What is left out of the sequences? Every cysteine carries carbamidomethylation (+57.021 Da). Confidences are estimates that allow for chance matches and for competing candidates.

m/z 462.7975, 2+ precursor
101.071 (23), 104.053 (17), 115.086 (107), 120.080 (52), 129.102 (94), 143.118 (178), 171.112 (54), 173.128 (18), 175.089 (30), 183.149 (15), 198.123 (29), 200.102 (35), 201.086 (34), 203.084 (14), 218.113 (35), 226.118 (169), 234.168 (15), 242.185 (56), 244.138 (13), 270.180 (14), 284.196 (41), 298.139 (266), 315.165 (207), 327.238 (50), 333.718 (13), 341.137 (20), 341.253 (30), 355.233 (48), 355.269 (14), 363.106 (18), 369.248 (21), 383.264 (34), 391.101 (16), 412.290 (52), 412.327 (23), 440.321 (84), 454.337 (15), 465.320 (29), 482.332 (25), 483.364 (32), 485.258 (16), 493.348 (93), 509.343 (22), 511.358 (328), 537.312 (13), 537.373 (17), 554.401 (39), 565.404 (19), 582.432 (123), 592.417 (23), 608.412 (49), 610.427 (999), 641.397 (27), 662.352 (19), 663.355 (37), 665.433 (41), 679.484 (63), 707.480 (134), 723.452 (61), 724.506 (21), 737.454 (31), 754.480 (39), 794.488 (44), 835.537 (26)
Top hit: GLLKVVPQA - 0.99
Formula: C43H77N11O11
Precursor error: +0.0 ppm
Matched intensity: 76%
Protein match: E3 ubiquitin-protein ligase HECTD3 (HECTD3, Q5T447)
Observed mass: 923.580 Da
Annotation: b6 (610.427) | b5 (511.358) | y3-NH3 (298.139) | y3 (315.165) | a2 (143.118) | internal-PQ (226.118) | b7 (707.480) | a6 (582.432) | b5-H2O (493.348) | internal-LKVV (440.321) | a7 (679.484) | internal-LK (242.185) | b2 (171.112) | b4 (412.290) | internal-KVV (327.238) | b3 (284.196) | y7 (754.480) | y2-H2O (200.102) | y2 (218.113) | y2-NH3 (201.086) | a5 (483.364) | y7-NH3 (737.454) | internal-LKV (341.253) | internal-PQ-CO (198.123) | y6 (641.397) | b8 (835.537) | imm(Q) (101.071) | b6-H2O (592.417) | internal-LLKV (454.337) | internal-LLK (355.269)

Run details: Conditions of this sample: organism: Homo sapiens infected with Mycobacterium bovis BCG; strain: THP-1; material: macrophage-like cells (PMA-differentiated); treatment: infection with BCG-GFP; extract: HLA class I-bound peptides (W6/32 immunoprecipitation); fraction: pooled odd HPLC fractions. No digest: the peptides were measured without adding a protease. MS instrument: Orbitrap Fusion Lumos.